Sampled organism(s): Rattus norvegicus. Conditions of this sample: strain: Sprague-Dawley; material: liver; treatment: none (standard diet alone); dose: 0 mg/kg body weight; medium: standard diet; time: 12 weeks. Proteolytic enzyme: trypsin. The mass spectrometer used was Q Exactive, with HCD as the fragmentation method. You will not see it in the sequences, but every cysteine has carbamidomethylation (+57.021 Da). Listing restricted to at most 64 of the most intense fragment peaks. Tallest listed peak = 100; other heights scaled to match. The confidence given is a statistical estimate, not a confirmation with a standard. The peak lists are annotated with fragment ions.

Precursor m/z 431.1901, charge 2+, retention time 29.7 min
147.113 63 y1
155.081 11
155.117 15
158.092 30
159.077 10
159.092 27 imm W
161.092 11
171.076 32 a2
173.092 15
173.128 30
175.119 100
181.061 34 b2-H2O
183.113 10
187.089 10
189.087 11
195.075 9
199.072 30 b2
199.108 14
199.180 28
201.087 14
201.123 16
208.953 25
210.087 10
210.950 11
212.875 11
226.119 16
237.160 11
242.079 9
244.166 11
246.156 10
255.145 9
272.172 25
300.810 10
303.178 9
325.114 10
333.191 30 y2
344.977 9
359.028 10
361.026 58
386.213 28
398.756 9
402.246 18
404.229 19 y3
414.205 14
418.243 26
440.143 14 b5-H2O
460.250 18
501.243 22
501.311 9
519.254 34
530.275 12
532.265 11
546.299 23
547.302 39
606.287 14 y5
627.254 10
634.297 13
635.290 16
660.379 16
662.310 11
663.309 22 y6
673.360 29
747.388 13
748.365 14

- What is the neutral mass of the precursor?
  860.366 Da. Working: subtract the proton mass 1.00728 from the m/z, then multiply by 2.

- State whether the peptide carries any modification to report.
  The answer is yes: cyclisation to pyroglutamate on the N-terminus.

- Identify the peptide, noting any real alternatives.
  [Gln->pyro-Glu]-QSGDSAWK
Confidence: fairly high, 90%
Not ruled out: [Gln->pyro-Glu]-QSGSDAWK - very low, 5%

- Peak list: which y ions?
  y1, y2, y3, y5 and y6.

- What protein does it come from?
  Titin (Ttn, A0A8I5ZUN3), residues 30796 to 30803.

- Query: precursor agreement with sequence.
  Error in ppm: -0.9 (calculated m/z 431.1905).